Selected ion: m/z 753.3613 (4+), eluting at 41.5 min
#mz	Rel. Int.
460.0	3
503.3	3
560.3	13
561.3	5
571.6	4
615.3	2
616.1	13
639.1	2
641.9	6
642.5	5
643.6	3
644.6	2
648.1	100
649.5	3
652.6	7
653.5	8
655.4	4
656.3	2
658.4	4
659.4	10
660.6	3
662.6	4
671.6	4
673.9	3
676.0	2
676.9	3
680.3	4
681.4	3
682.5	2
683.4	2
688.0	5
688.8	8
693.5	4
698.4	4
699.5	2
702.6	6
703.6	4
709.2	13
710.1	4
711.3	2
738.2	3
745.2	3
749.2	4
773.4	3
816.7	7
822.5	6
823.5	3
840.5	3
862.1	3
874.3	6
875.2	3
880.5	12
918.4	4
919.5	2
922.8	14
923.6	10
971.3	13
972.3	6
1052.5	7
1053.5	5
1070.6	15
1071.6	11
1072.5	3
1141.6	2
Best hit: ENEPIKETEPPDSQGEPSKPQASGYAPK
Probability correct: 0.90
PTMs: none
Monoisotopic mass: 3009.4203 Da
Share of listed intensity explained: 47%
Bond coverage: 7 of 27
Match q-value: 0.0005
Species: Homo sapiens
Neutral mass: 3009.416 Da
Assigned peaks:
  648.1 y19^3
  1070.6 b9
  922.8 y18^2
  616.1 y12^2
  709.2 y14^2
  971.3 y19^2
  880.5 y25^3
  1071.6 b9 isotope
  918.4 y9
  840.5 b7
  919.5 y9 isotope

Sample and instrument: The sample was taken from Homo sapiens. Sample conditions: strain: HEK293 Flp-In T-REx; material: centrosome-nucleus complexes; extract: streptavidin pull-down (BioID). The proteins were cleaved with trypsin. MS2 spectra: CID, acquired on Orbitrap Fusion. The fragment scans are low resolution (about ±0.5 m/z).